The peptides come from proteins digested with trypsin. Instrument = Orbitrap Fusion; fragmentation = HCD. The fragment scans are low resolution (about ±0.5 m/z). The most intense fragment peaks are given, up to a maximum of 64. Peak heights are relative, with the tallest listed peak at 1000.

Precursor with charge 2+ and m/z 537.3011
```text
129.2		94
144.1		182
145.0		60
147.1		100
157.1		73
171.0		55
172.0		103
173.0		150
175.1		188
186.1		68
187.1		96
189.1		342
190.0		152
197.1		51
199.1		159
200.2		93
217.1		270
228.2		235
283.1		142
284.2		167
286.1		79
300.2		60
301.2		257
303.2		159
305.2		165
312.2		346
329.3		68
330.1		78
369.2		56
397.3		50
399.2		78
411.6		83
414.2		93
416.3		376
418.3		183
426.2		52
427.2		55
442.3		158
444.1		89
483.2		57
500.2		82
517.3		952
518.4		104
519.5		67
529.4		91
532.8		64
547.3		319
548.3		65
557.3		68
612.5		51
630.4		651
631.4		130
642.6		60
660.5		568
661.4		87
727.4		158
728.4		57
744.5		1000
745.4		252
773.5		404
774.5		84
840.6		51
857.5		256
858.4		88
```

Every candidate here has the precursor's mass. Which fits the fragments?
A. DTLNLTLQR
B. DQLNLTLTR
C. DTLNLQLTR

Answer: A
b and y ion matches: 11 for A, 1 for B and 9 for C.

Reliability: high, 99%
Identified fragments:
744.5  y6
517.3  y4
630.4  y5
416.3  y3
312.2  b3-H2O
189.1  a2
217.1  b2
857.5  y7
745.4  y6 iso1
175.1  y1
199.1  b2-H2O
303.2  y2
727.4  y6-NH3
631.4  y5 iso1
518.4  y4 iso1
444.1  b4
858.4  y7 iso1
286.1  y2-NH3
330.1  b3
399.2  y3-NH3
157.1  y1-H2O
557.3  b5
728.4  y6-NH3 iso1
427.2  b4-NH3
426.2  b4-H2O
840.6  y7-NH3
612.5  y5-H2O